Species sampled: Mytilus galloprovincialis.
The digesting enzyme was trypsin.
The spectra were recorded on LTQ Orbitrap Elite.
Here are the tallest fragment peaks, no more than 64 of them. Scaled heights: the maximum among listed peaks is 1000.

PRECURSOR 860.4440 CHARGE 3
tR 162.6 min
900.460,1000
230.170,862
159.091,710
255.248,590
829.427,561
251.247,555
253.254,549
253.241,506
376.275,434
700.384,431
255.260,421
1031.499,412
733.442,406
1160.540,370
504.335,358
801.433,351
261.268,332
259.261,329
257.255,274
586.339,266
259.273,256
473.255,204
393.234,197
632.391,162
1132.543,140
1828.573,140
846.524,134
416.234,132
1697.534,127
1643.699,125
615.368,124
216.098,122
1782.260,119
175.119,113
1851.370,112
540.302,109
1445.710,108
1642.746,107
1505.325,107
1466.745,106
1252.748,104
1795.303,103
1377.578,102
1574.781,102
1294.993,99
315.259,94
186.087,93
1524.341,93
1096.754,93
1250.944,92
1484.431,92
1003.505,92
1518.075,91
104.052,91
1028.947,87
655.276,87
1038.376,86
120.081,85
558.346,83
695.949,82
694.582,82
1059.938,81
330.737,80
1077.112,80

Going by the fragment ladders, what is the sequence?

The 3+ precursor ion, m/z 860.4440, has neutral mass 2578.310 Da.

y series (read from the C-terminus; start 19.018, water plus a proton):
y1 376.275: +357.257 = K(+229.16)
y2 504.335: +128.060 = Q
y3 632.391: +128.056 = Q
y4 733.442: +101.051 = T
y5 846.524: +113.082 = L/I
Subtracting the last y ion from MH+: 1732.79 = a stretch that the mass alone does not identify

b series, reading in from the N-terminus, initial value a proton (1.007):
b(n) 416.234: +415.227 = a gap that fits W, or A + D, or E + G, after taking off the terminal +229.16 (order open)
b(n) 473.255: +57.021 = G
b(n) 586.339: +113.084 = L/I
b(n) 700.384: +114.045 = N
b(n) 829.427: +129.043 = E
b(n) 900.460: +71.033 = A
b(n) 1031.499: +131.039 = M
b(n) 1160.540: +129.041 = E

Across the two ladders, b 1160.540 to the complement of y 846.524: 573.26 = a stretch that the mass alone does not identify

From these steps alone: (415.227 Da)GLNEAME(573.26 Da)LTQQK(tmt). Any L could be I.

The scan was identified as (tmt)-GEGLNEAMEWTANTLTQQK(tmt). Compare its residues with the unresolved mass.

The gap of 415.227 is (tmt)-GE, calculated 415.227.
The gap of 573.26 is WTANT, calculated 573.255.
Its calculated mass is 2578.310 Da, and the precursor gives 2578.310.

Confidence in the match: very strong, 99%
Ion assignments: 376.275 [y1]; 504.335 [y2]; 632.391 [y3]; 733.442 [y4]; 846.524 [y5]; 416.234 [b2]; 473.255 [b3]; 586.339 [b4]; 700.384 [b5]; 829.427 [b6]; 900.460 [b7]; 1031.499 [b8]; 1160.540 [b9]; 615.368 [y3-NH3]; 558.346 [a4]; 801.433 [a6]; 1003.505 [a8]; 1132.543 [a9]; 104.052 [immonium M]; 159.091 [immonium W]; 230.170 [whole tag]